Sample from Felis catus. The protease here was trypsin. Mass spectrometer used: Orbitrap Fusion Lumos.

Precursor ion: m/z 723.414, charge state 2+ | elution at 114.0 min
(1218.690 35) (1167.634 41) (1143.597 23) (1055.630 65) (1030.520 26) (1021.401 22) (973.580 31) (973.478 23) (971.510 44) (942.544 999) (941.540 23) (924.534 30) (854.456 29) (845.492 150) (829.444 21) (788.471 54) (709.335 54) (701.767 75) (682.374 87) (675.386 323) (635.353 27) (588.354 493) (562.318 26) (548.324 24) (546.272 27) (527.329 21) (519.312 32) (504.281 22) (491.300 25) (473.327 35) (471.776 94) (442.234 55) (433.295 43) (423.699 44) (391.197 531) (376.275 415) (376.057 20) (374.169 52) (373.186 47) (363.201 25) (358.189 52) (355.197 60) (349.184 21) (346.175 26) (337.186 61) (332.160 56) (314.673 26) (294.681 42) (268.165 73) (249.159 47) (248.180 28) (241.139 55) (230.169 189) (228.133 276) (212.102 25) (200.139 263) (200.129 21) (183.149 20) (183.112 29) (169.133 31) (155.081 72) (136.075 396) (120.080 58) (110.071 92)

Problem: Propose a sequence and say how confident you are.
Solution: NLYLPGLSPDK[TMT6plex]
Reliability: firm, 99%

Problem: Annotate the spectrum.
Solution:
376.28	y1
491.30	y2
588.35	y3
675.39	y4
788.47	y5
845.49	y6
942.54	y7
471.78	y7++
1055.63	y8
1218.69	y9
228.13	b2
391.20	b3
504.28	b4
924.53	y7-H2O
519.31	y8-H2O++
373.19	b3-H2O
374.17	b3-NH3
200.14	a2
363.20	a3
155.08	PG internal
268.17	LPG internal
355.20	PGLS internal
136.08	imm(Y)
230.17	intact tag

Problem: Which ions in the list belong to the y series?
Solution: y1, y2, y3, y4, y5, y6, y7, y8 and y9.

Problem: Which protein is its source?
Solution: Secreted phosphoprotein 24 (SPP2, A0ABI8A913), residues 195 to 205.